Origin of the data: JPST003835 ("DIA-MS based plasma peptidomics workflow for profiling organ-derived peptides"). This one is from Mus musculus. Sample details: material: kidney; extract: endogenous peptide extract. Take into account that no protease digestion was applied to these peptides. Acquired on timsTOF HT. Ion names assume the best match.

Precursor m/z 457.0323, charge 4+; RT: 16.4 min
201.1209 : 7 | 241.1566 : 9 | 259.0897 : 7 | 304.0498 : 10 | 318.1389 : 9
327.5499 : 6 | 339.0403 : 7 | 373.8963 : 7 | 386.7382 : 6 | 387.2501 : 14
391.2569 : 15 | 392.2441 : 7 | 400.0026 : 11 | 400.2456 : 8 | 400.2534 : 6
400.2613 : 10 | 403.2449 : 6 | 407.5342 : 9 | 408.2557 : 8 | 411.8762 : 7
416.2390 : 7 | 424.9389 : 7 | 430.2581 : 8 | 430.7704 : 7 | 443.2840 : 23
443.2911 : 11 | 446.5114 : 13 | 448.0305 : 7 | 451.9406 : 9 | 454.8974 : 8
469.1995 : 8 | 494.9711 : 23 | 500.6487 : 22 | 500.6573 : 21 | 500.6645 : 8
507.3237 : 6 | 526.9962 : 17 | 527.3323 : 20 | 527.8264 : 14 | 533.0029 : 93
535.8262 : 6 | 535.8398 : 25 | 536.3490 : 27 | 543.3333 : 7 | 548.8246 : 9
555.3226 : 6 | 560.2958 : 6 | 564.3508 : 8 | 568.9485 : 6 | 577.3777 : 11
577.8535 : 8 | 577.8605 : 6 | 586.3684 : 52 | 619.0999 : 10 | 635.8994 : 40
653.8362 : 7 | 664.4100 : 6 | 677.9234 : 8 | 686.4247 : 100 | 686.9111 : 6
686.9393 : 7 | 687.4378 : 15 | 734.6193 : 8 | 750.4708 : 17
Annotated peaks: {"a2": 201.1209, "y6 2+": 386.7382, "y14 4+": 400.0026, "int. TGKI": 400.2534, "y7 2+": 443.2840, "y13 3+": 500.6487, "y8 2+": 507.3237, "y9-NH3 2+": 527.3323, "y14 3+": 533.0029, "y9 2+": 535.8398, "b5": 555.3226, "y10-NH3 2+": 577.8535, "y10 2+": 586.3684, "y11 2+": 635.8994, "y12-NH3 2+": 677.9234, "y12 2+": 686.4247, "y13 2+": 750.4708}
ID: DLPKTVTGKIERAKLR
Posterior probability: 0.99
Elemental formula: C80H145N25O23 | Calculated monoisotopic mass: 1824.0945 Da | Share of listed intensity explained: 50% | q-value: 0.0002 | Observed mass: 1824.100 Da | Residues whose order the peaks leave open: D1-L2, E11-R16